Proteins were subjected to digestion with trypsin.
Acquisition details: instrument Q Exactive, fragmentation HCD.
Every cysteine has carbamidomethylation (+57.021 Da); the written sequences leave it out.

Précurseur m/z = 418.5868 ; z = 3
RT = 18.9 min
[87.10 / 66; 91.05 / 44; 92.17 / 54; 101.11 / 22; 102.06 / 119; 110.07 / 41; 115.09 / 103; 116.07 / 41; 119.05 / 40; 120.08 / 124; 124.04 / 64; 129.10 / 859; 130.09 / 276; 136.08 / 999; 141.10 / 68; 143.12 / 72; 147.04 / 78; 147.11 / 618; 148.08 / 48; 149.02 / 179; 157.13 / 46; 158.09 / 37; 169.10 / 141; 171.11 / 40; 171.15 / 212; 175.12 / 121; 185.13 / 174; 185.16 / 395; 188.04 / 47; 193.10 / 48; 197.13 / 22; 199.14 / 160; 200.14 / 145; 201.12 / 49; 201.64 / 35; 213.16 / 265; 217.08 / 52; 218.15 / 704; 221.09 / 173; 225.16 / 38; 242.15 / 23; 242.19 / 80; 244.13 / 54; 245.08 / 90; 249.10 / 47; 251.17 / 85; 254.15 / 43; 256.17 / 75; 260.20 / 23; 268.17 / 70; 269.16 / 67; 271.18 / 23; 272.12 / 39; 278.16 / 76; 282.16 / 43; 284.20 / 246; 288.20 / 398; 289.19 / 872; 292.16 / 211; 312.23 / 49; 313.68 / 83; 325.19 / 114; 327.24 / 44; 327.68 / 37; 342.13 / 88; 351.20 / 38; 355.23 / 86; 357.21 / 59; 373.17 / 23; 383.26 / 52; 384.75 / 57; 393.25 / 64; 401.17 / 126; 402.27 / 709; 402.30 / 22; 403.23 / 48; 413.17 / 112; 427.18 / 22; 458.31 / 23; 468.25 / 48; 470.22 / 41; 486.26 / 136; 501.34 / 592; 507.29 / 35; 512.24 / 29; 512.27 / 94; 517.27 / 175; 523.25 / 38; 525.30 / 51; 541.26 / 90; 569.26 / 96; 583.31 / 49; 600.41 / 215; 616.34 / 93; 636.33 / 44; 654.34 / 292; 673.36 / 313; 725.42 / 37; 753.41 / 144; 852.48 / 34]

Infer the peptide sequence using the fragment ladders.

From precursor m/z 418.5868 and charge 3+, the neutral mass comes to 1252.739 Da.

With water plus a proton (19.018) as the starting point, the y ladder from the C-terminus reads:
y1 147.11: +128.09 = K
y2 218.15: +71.04 = A
y3 289.19: +71.04 = A
y4 402.27: +113.08 = L/I
y5 501.34: +99.07 = V
y6 600.41: +99.07 = V
Going from the last y ion to the whole peptide (MH+): 653.34 = a gap of unknown composition

The b ladder begins at 1.007 (a proton) and is read from the N-terminus:
b2 242.19: +241.18 = possibly K + L/I (order not shown)
b3 357.21: +115.02 = D
b4 486.26: +129.05 = E
b5 583.31: +97.05 = P
b6 654.34: +71.03 = A
b7 753.41: +99.07 = V
b8 852.48: +99.07 = V

Sequence with mass gaps: (241.18 Da)DEPAVVLAAK. L is written for L/I.

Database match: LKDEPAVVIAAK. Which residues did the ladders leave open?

The gap of 241.18 is LK, calculated 241.179.
The peptide's calculated mass is 1252.739 Da.

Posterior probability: 0.99
Fragment annotation: 101.11 K immonium; 102.06 E immonium; 129.10 y1-H2O+; 130.09 y1-NH3+; 147.11 y1+; 200.14 y2-H2O+; 201.12 y2-NH3+; 201.64 y4++; 218.15 y2+; 225.16 b2-NH3+; 242.19 b2+; 251.17 y5++; 256.17 int IAA; 268.17 int PAV; 271.18 y3-H2O+; 284.20 int VIA; 289.19 y3+; 292.16 b5++; 312.23 int VVI; 327.68 b6++; 342.13 int DEP; 355.23 int VIAA; 357.21 b3+; 373.17 int KDE; 383.26 int AVVI; 384.75 y8++; 402.27 y4+; 413.17 int DEPA; 468.25 b4-H2O+; 470.22 int KDEP; 486.26 b4+; 501.34 y5+; 583.31 b5+; 600.41 y6+; 636.33 b6-H2O+; 654.34 b6+; 725.42 a7+; 753.41 b7+; 852.48 b8+
Likely interfering peptide: YGVNDLR, 2+, precursor 418.72. Ions: 175.12 y1+; 221.09 b2+; 288.20 y2+; 403.23 y3+; 517.27 y4+; 616.34 y5+; 673.36 y6+